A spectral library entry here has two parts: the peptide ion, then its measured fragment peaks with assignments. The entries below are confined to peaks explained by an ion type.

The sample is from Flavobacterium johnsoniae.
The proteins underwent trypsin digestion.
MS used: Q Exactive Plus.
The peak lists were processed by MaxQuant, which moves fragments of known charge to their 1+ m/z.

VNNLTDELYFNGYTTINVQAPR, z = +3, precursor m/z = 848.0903
'200.139' '6' int(NL-CO) | '214.118' '15' b(2) | '228.133' '9' int(NL) | '272.171' '23' y(2) | '328.161' '23' b(3) | '343.208' '22' y(3) | '413.251' '9' a(4) | '441.243' '8' b(4)
'471.268' '37' y(4) | '570.333' '20' y(5) | '684.379' '73' y(6) | '797.465' '32' y(7) | '882.429' '10' b(8)-NH3 | '898.508' '54' y(8) | '999.558' '100' y(9) | '1219.644' '14' y(11)
'1315.660' '11' y(12)-H2O
Reliability: very high

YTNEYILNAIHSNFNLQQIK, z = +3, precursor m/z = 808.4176
'216.098' '23' int(TN) | '226.081' '9' int(NE-H2O) | '228.133' '7' int(LN) | '237.123' '52' a(2) | '244.092' '30' int(NE) | '247.107' '8' b(2)-H2O | '265.118' '33' b(2) | '299.172' '10' int(LNA)
'361.152' '9' b(3)-H2O | '371.231' '8' y(3)-NH3 | '379.159' '9' b(3) | '388.256' '9' y(3) | '407.155' '8' int(NEY) | '508.204' '13' b(4) | '606.310' '8' y(10)-NH3^2 | '763.911' '8' y(13)^2
'1004.563' '9' y(8) | '1023.041' '14' y(17)^2 | '1080.071' '8' y(18)^2 | '1091.581' '61' y(9) | '1228.644' '100' y(10) | '1341.708' '7' y(11) | '1639.880' '39' y(14) | '1752.969' '60' y(15)
'1916.034' '68' y(16)
Reliability: very high

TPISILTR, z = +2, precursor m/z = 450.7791
'70.066' '34' immonium P | '74.061' '9' a(1) | '86.097' '100' immonium L/I | '171.113' '24' a(2) | '175.119' '12' y(1) | '183.149' '21' int(PI-CO) | '199.107' '14' b(2) | '201.124' '6' int(IS)
'211.144' '9' int(PI) | '294.181' '7' b(3)-H2O | '312.191' '5' b(3) | '389.250' '6' y(3) | '502.335' '15' y(4) | '589.367' '88' y(5) | '702.451' '43' y(6) | '799.503' '46' y(7)
Reliability: very high

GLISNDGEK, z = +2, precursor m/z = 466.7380
'84.045' '5' immonium E-H2O | '84.082' '20' immonium K-NH3 | '86.097' '100' immonium L/I | '88.040' '3' immonium D | '129.103' '16' y(1)-H2O | '130.086' '7' y(1)-NH3 | '143.118' '58' a(2) | '147.113' '16' y(1)
'171.113' '15' b(2) | '333.177' '11' y(3) | '562.246' '6' y(5) | '649.281' '65' y(6) | '762.364' '36' y(7)
Reliability: very high